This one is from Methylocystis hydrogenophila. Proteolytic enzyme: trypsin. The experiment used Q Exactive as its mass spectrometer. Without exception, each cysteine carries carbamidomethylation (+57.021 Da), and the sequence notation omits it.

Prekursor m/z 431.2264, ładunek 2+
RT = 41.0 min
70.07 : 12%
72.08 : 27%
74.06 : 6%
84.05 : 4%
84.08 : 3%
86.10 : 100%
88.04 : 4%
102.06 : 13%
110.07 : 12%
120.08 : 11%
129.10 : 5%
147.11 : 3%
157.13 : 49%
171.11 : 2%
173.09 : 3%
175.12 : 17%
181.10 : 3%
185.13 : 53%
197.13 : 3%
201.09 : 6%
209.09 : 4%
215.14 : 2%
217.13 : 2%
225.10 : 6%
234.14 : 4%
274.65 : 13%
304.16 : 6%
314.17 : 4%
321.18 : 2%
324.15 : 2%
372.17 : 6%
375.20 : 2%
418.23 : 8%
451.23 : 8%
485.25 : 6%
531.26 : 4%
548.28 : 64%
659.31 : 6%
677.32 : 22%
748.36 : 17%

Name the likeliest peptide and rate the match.
LAEPFER (0.99)

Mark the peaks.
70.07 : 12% imm P
72.08 : 27% ?
74.06 : 6% ?
84.05 : 4% imm E-H2O
84.08 : 3% ?
86.10 : 100% imm L/I
88.04 : 4% ?
102.06 : 13% imm E
110.07 : 12% ?
120.08 : 11% imm F
129.10 : 5% ?
147.11 : 3% ?
157.13 : 49% a2+
171.11 : 2% ?
173.09 : 3% internal-AE-CO
175.12 : 17% y1+
181.10 : 3% ?
185.13 : 53% b2+
197.13 : 3% ?
201.09 : 6% internal-AE
209.09 : 4% ?
215.14 : 2% ?
217.13 : 2% ?
225.10 : 6% ?
234.14 : 4% ?
274.65 : 13% y4++
304.16 : 6% y2+
314.17 : 4% b3+
321.18 : 2% ?
324.15 : 2% ?
372.17 : 6% ?
375.20 : 2% ?
418.23 : 8% ?
451.23 : 8% y3+
485.25 : 6% ?
531.26 : 4% y4-NH3+
548.28 : 64% y4+
659.31 : 6% y5-H2O+
677.32 : 22% y5+
748.36 : 17% y6+

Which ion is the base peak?
At m/z 86.10: imm L/I, corresponding to the immonium ion of leucine or isoleucine.

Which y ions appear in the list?
y1, y2, y3, y4, y5 and y6.

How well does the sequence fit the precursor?
The deviation from the calculated m/z of 431.2269 is -1.1 ppm.

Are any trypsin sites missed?
Zero missed sites.